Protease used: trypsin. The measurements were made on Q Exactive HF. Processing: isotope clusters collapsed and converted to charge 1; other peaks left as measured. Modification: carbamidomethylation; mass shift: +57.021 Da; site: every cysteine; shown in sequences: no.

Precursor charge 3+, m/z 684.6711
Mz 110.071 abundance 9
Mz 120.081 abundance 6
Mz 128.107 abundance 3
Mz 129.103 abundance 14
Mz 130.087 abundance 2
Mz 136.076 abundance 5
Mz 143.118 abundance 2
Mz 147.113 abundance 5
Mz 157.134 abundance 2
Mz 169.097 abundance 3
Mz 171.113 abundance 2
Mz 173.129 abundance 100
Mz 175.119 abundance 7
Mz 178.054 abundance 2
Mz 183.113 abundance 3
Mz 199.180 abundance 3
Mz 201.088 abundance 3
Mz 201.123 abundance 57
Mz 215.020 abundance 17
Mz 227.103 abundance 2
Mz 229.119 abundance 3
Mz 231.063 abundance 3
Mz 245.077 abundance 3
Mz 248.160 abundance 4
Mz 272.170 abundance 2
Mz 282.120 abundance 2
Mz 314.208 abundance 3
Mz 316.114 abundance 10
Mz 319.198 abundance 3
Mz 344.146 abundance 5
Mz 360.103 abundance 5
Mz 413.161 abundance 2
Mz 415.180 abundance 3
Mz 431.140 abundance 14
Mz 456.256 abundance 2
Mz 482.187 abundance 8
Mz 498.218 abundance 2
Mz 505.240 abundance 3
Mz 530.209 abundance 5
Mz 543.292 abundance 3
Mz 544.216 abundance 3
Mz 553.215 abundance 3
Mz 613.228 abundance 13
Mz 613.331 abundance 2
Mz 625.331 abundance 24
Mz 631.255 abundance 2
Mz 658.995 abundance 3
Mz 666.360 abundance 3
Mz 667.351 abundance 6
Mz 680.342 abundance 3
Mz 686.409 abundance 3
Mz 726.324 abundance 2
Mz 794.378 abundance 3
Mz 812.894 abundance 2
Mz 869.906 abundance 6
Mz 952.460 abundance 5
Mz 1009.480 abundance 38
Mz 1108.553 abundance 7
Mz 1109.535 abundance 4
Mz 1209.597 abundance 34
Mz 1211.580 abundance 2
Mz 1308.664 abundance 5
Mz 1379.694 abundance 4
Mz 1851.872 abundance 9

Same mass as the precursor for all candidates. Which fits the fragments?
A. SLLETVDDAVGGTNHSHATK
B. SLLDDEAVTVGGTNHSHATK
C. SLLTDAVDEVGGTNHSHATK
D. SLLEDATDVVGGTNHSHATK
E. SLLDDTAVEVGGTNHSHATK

Candidate B. Compare the matched b and y ions: 15 for A, 18 for B, 15 for C, 15 for D and 15 for E.

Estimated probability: 0.99
Peak labels:
173.129  a2
201.123  b2
1009.480  y10
1209.597  y12
431.140  internal DDEA
129.103  y1-H2O
316.114  internal DEA
1851.872  y18
110.071  H immonium
1108.553  y11
869.906  y17 2+
344.146  internal LDD
147.113  y1
360.103  internal DDE
1308.664  y13
952.460  y9
1379.694  y14
248.160  y2
794.378  y7
680.342  y6
543.292  y5
245.077  internal DE
183.113  b2-H2O
201.088  internal EA
319.198  y3
229.119  internal LD
314.208  b3
231.063  internal DD
415.180  internal DEAV
505.240  y10 2+
171.113  internal AV
130.087  y1-NH3
726.324  b7-H2O
143.118  internal AV-CO
456.256  y4